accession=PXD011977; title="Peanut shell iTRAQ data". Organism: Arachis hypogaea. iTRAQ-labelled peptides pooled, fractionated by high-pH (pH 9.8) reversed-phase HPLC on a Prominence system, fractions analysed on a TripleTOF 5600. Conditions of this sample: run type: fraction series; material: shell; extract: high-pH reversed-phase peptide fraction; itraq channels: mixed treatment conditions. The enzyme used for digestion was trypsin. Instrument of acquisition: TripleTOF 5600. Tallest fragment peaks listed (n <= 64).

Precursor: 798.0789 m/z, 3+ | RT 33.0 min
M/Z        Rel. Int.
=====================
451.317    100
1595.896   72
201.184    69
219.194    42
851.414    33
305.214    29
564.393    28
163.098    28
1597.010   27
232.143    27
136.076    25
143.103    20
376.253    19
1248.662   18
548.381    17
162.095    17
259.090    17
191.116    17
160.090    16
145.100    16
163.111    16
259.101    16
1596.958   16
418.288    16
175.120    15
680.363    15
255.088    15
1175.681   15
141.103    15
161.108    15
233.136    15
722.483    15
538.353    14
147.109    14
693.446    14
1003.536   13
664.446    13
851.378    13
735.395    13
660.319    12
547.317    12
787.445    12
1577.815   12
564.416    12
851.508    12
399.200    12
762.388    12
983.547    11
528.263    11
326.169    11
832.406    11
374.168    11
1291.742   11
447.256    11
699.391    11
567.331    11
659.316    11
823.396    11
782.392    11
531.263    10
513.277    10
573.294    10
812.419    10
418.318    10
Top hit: [+304.2054]-ADDSSAPFEMSVESALK[+304.2054], probability 0.90
Chemical formula: C89[13C]14H166N24[15N]2O36S | Error: +2.5 ppm | Intensity explained: 20% | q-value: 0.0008 | Order taken from the database: D2-A6, P7-V12, S14-A15
Fragment ions: 305.21 -> tag ion; 376.25 -> b1; 451.32 -> y1; 564.39 -> y2; 722.48 -> y4; 851.41 -> b6; 851.51 -> y5